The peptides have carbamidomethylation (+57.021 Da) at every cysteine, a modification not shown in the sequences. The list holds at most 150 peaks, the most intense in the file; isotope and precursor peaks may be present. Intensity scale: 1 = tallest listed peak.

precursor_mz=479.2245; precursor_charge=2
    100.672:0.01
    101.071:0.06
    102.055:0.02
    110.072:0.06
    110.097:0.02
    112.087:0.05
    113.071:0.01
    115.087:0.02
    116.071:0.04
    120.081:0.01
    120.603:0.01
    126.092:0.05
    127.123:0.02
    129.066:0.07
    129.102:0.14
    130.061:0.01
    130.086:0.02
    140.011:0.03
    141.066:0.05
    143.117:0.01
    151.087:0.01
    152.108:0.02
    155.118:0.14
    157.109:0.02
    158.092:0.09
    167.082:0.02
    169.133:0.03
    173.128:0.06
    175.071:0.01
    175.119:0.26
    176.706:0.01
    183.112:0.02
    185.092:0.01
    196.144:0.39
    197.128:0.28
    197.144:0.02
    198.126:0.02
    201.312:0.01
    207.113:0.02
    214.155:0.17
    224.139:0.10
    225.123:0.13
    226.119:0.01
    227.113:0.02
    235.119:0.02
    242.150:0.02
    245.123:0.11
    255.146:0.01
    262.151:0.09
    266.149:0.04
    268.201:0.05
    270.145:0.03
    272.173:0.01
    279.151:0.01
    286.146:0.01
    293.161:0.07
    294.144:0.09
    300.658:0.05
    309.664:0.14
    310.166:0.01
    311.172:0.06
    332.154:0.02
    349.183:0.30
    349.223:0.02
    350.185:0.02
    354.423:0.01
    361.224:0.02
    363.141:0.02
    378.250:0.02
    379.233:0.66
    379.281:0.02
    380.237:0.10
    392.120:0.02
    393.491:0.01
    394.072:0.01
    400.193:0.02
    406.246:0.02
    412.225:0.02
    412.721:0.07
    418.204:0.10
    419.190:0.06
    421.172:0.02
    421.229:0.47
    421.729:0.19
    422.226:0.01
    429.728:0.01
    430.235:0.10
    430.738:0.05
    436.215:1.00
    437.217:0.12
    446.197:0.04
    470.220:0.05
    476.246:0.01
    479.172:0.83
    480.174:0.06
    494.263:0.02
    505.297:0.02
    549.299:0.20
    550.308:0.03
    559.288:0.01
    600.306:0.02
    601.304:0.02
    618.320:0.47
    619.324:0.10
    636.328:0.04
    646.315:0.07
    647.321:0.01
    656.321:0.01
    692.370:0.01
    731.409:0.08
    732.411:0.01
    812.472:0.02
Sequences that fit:
1. QLS[Phospho]LSSSR (prob. 99%)
Modifications: phosphorylation on S3; Theoretical neutral mass: 956.4328 Da; Share of listed intensity explained: 45%; Source protein: LIM domain-containing protein 1 (LIMD1, Q9UGP4); Residues: 231-238; Protein's organism: Homo sapiens; Measured neutral mass: 956.434 Da
Identified fragments: 436.22 (y4); 618.32 (y6-H3PO4); 349.18 (y3); 175.12 (y1); 549.30 (y5); 214.16 (a2); 309.66 (y6-H3PO4++); 225.12 (b2-NH3); 437.22 (y4 13C); 245.12 (y2-NH3); 430.24 (prec-H3PO4++); 619.32 (y6-H3PO4 13C); 418.20 (y4-H2O); 224.14 (b2-H2O); 158.09 (y1-NH3); 262.15 (y2); 731.41 (y7-H3PO4); 311.17 (b3-H3PO4); 101.07 (a1); 419.19 (y4-NH3); 470.22 (prec-H2O++); 112.09 (Imm-R-NH3); 430.74 (prec-H3PO4++ 13C); 266.15 (y5-H2O++); 550.31 (y5 13C); 350.19 (y3 13C); 332.15 (y3-NH3); 242.15 (b2); 157.11 (y1-H2O); 392.12 (b3-NH3); 732.41 (y7-H3PO4 13C); 310.17 (y6-H3PO4++ 13C); 175.07 (int(SS))

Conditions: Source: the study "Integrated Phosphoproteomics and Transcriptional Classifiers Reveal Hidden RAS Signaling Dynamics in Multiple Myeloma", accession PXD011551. The sample material stems from Homo sapiens. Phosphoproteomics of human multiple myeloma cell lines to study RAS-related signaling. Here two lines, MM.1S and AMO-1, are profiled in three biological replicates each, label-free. Sample conditions: health: multiple myeloma; strain: AMO-1; extract: phosphopeptide enrichment (Fe3+-IMAC). Enzyme used for proteolysis: trypsin. Precursors were fragmented using HCD; instrument: Q Exactive Plus.